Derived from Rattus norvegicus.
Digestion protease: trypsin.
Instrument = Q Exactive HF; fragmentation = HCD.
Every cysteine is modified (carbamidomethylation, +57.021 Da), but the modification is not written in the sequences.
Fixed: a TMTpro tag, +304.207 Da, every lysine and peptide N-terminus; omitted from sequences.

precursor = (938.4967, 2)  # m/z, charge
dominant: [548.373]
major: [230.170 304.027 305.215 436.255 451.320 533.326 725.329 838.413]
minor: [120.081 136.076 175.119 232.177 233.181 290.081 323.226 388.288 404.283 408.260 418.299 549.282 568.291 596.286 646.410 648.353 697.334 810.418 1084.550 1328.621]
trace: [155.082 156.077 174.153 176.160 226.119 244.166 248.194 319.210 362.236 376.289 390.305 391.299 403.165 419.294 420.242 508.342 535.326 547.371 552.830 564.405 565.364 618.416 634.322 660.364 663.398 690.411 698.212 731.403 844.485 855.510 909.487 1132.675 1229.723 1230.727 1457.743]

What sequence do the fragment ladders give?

The precursor at m/z 938.4967, charge 2+, has a neutral mass of 1874.979 Da.

y series read C-terminus first; origin at water plus a proton (19.018):
y1 451.320: +432.302 = K(+304.21)
y2 548.373: +97.053 = P
y3 663.398: +115.025 = D
What is left from the last y ion to MH+: 1212.59 = a gap, left open

b ladder, read from the N-terminal end, beginning with a proton (1.007):
b1 436.255: +435.248 = M with the terminal +304.21
b2 596.286: +160.031 = C(+57.02)
b3 725.329: +129.043 = E
b4 838.413: +113.084 = L/I
b6 1084.550: +246.137 = a mass that would fit F + V
b8 1328.621: +244.071 = a mass that would fit D + E, or M(+15.99) + P
Beyond the last b ion, up to the whole peptide (MH+, less water): 529.35 = a mass that would fit K(+304.21) + P

The complement of y 663.398 lies 129.05 from b 1084.550: E

From these steps alone: MCEL[gap 246.137]EDPK. Read L as L or I.

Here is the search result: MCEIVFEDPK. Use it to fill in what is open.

Gap 246.137 -> VF (246.137)
Its calculated mass is 1874.977 Da, and the precursor gives 1874.979.

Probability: 99%
Labelled peaks: 120.081 -> Imm-F, 290.081 -> int(CE), 305.215 -> intact tag, 403.165 -> int(CEI), 408.260 -> a(1), 436.255 -> b(1), 451.320 -> y(1), 548.373 -> y(2), 568.291 -> a(2), 596.286 -> b(2), 663.398 -> y(3), 697.334 -> a(3), 725.329 -> b(3), 810.418 -> a(4), 838.413 -> b(4), 1084.550 -> b(6), 1328.621 -> b(8)